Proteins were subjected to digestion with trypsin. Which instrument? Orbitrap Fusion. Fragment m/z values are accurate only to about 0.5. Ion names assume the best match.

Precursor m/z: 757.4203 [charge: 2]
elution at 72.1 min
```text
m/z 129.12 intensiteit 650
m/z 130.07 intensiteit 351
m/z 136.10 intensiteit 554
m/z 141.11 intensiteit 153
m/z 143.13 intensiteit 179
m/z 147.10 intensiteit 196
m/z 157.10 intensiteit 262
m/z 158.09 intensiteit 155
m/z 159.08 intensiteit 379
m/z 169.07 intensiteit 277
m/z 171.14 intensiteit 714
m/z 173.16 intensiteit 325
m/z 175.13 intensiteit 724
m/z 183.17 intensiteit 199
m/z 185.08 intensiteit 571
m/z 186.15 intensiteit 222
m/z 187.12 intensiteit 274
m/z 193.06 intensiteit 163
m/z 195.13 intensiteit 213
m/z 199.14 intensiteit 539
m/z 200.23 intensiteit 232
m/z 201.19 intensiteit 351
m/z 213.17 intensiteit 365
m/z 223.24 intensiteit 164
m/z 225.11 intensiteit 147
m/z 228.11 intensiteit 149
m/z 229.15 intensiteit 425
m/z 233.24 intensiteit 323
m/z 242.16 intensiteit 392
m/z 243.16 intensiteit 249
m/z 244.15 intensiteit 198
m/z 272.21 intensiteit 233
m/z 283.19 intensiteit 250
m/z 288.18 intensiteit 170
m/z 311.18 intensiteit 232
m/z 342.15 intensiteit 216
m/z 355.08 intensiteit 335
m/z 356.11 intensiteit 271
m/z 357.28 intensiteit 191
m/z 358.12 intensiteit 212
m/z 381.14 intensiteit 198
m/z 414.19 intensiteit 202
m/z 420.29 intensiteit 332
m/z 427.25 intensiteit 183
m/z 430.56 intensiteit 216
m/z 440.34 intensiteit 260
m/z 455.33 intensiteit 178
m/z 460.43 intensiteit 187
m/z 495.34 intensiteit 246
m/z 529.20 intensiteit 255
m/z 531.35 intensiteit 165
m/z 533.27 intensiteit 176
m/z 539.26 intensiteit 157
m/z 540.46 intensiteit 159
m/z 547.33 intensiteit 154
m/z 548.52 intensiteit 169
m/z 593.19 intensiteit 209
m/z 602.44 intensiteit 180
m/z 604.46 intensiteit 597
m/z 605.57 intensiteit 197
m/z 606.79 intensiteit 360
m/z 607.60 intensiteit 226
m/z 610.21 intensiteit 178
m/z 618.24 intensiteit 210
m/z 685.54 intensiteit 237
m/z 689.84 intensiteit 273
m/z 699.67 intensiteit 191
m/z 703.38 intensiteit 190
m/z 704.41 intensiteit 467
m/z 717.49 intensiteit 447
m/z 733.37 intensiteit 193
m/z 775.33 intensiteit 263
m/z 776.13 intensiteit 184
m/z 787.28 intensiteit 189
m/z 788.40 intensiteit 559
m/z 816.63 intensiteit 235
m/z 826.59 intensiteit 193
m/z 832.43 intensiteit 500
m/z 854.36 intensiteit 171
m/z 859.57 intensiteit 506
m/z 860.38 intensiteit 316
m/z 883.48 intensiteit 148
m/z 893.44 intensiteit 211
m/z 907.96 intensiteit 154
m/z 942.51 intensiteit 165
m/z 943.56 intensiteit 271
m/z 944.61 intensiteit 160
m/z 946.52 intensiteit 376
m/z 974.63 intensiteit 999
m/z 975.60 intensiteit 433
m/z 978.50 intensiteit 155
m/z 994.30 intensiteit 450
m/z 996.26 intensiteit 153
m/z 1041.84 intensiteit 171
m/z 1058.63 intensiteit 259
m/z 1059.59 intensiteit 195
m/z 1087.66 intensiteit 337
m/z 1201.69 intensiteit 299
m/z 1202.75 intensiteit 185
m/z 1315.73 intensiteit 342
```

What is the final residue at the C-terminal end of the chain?
R, that is, arginine.

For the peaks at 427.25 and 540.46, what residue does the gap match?
The match is leucine or isoleucine (L/I): gap 113.21, residue mass 113.08.

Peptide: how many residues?
Number of residues: 15.

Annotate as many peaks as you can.
175.13 y1; 420.29 y4; 533.27 y5; 604.46 y6; 717.49 y7; 788.40 y8; 859.57 y9; 974.63 y10; 1087.66 y11; 1201.69 y12; 1315.73 y13; 199.14 b2; 427.25 b4; 540.46 b5; 171.14 a2; 605.57 y6 isotope; 860.38 y9 isotope; 975.60 y10 isotope; 1202.75 y12 isotope

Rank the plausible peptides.
VVNNLDAALALSSAR
Assignment confidence: high
Alternative assignments: none close

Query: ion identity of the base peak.
m/z 974.63 is labelled y10, which refers to the last 10 residues (DAALALSSAR), charge 1+.

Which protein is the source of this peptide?
Acyl-CoA synthase (MSMEG_5114, A0R2H4), residues 229 to 243.

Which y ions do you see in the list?
y1, y4, y5, y6, y7, y8, y9, y10, y11, y12 and y13.

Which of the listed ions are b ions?
b2, b4 and b5.